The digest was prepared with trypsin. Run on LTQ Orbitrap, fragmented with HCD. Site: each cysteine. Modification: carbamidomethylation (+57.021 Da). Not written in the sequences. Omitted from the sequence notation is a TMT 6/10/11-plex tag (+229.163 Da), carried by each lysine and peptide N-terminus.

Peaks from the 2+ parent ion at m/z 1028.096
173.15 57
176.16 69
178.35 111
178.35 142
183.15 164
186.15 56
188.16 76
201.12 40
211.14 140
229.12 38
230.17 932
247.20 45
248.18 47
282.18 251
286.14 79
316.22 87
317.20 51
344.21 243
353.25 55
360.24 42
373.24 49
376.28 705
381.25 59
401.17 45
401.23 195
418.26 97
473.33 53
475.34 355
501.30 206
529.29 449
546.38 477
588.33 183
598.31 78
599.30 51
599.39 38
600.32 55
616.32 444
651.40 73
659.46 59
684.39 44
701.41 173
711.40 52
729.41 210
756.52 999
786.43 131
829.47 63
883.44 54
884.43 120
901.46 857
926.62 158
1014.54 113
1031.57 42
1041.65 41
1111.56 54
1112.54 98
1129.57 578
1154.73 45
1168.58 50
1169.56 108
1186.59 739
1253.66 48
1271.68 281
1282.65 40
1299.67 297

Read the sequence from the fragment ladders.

Precursor m/z = 1028.096, charge = 2+, neutral mass = 2054.177 Da.

Start at 19.018 (water plus a proton) and follow the y series from the C-terminus:
y1 376.28: +357.26 = K(+229.16)
y2 475.34: +99.06 = V
y3 546.38: +71.04 = A
y4 659.46: +113.08 = L/I
y5 756.52: +97.06 = P
y7 926.62: +170.10 = a gap consistent with A + V, or G + L/I
y8 1041.65: +115.03 = D
y9 1154.73: +113.08 = L/I
Mass difference, last y ion to MH+: 900.45 = an open gap

b ions read from the N-terminal end; the starting point is a proton (1.007):
b1 344.21: +343.20 = N with the terminal +229.16
b2 401.23: +57.02 = G
b3 529.29: +128.06 = Q
b4 616.32: +87.03 = S
b5 729.41: +113.09 = L/I
b6 786.43: +57.02 = G
b7 901.46: +115.03 = D
b8 1014.54: +113.08 = L/I
b9 1129.57: +115.03 = D
b10 1186.59: +57.02 = G
b11 1299.67: +113.08 = L/I

It matches NGQSLGDLDGIPIAVK, which is 2054.178 Da by calculation. The steps do not tell L from I, so the letters chosen there are not shown by the ladders.

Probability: 99%
Labelled peaks:
183.15	internal IP-CO
201.12	internal SL
211.14	internal IP
229.12	internal DL
230.17	whole tag
282.18	internal PIA
286.14	internal LGD
316.22	a1
344.21	b1
373.24	a2
376.28	y1
381.25	internal GIPI
401.17	internal GDLD
401.23	b2
475.34	y2
501.30	a3
529.29	b3
546.38	y3
588.33	a4
598.31	b4-H2O
599.30	b4-NH3
616.32	b4
659.46	y4
701.41	a5
711.40	b5-H2O
729.41	b5
756.52	y5
786.43	b6
883.44	b7-H2O
884.43	b7-NH3
901.46	b7
926.62	y7
1014.54	b8
1041.65	y8
1111.56	b9-H2O
1112.54	b9-NH3
1129.57	b9
1154.73	y9
1168.58	b10-H2O
1169.56	b10-NH3
1186.59	b10
1271.68	a11
1282.65	b11-NH3
1299.67	b11